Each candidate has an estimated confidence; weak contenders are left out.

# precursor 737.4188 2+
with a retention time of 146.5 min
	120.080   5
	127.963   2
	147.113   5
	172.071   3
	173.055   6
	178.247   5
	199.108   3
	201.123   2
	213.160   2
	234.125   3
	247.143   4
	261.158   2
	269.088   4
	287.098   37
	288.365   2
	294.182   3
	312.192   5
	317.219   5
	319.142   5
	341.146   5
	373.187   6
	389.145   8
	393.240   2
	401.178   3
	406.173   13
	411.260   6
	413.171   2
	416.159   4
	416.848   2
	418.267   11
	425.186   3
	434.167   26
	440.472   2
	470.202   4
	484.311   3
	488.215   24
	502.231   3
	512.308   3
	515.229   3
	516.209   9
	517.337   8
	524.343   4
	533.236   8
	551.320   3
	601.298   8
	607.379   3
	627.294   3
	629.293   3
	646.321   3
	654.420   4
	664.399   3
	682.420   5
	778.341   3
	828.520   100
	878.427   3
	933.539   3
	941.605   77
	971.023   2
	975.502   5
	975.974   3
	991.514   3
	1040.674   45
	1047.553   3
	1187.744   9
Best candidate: DGNFVLPTIVTGLK, probability 99%
Monoisotopic mass: 1472.8239 Da; Intensity explained: 75%; Cleavages seen: 9 of 13; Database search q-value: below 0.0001; Source protein: Putative aldehyde dehydrogenase family 7 member A1 homolog (alh-9, P46562); Organism: Caenorhabditis elegans; Precursor neutral mass: 1472.823 Da
Labelled peaks: y1 (147.11), y3 (317.22), y4 (418.27), y5 (517.34), y8 (828.52), y9 (941.61), y10 (1040.67), y11 (1187.74), b2 (173.06), b3 (287.10), b4 (434.17), b5 (533.24), b6 (646.32), b3-H2O (269.09), b4-H2O (416.16), b5-H2O (515.23), b5-NH3 (516.21), b6-NH3 (629.29), a4 (406.17), internal GN (172.07), internal PT (199.11), internal VT (201.12), internal VL (213.16), internal FV (247.14), internal LPT-H2O (294.18), internal LPT (312.19), internal GNF (319.14), internal VLPT (411.26), internal PTIVT (512.31), imm(F) (120.08)

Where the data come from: Sample from Caenorhabditis elegans. The sample: material: whole body; genotype: wild type; treatment: Escherichia coli OP50 (control); time: 12 h post L4 (young adult); medium: peptone-free medium plates. Digestion enzyme: trypsin. Instrument: Orbitrap Fusion Lumos, HCD.